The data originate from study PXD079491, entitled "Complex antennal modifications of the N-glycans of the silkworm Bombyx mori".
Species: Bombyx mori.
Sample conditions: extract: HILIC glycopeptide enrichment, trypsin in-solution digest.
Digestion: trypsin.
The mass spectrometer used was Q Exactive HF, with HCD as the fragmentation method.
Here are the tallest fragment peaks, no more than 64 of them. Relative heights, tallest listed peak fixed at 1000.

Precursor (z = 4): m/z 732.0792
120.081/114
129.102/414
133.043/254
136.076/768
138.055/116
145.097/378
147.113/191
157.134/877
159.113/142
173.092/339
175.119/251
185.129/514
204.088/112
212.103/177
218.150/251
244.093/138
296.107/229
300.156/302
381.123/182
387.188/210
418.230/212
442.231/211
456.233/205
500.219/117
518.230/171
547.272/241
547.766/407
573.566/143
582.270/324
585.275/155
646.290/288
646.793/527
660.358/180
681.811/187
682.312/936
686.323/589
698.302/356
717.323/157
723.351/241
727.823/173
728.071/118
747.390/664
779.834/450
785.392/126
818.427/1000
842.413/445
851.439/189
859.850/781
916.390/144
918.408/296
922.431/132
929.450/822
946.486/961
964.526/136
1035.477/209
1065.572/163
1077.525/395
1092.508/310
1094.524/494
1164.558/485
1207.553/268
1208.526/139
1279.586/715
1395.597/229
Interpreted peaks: {"y_1 +R": 175.119, "y_4 +SGH": 456.233, "y_5 +E": 585.275, "y_6 +T": 686.323, "y_7 +V": 785.392, "y_8 +G": 842.413, "y_9 +S": 929.450, "y_10 +Y": 1092.508, "y_13 +GMD": 1395.597, "y_13++": 698.302, "y_14++ +Y": 779.834, "y_15++ +C[Carbamidomethyl]": 859.850, "y_15+++": 573.566, "y_16++ +I": 916.390, "y_25+++": 918.408, "b_2 +AT": 173.092, "b_9": 851.439, "b_11 +NE": 1094.524, "b_11++": 547.766, "b_3-H2O": 212.103, "a_2": 145.097, "parent-NH3++++": 727.823, "int(C[Carbamidomethyl]YG)": 381.123, "immonium C(cam)": 133.043, "immonium Y": 136.076, "parent-NH3++++ isotope": 728.071}
Shortlist:
* ATGAVSHQVNEIC[Carbamidomethyl]YGMDYSGVTESGHR | 99%
Elemental formula: C121H185N37O44S2
Calculated monoisotopic mass: 2924.2818 Da
Matched intensity: 41%
Bonds covered: 14 of 26
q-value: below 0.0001
Further peaks fit a co-eluting peptide: ALDSMQASLEAEAK, charge 2, m/z 732.37; its peaks: y_1 147.113, b_2 185.129, y_2 218.150, b_3 300.156, b_4 387.188, y_4 418.230, b_5 518.230, y_5 547.272, b_6 646.290, y_6 660.358, b_7 717.323, y_7 747.390, y_8 818.427, y_9 946.486, y_10 1077.525, y_11 1164.558, y_12 1279.586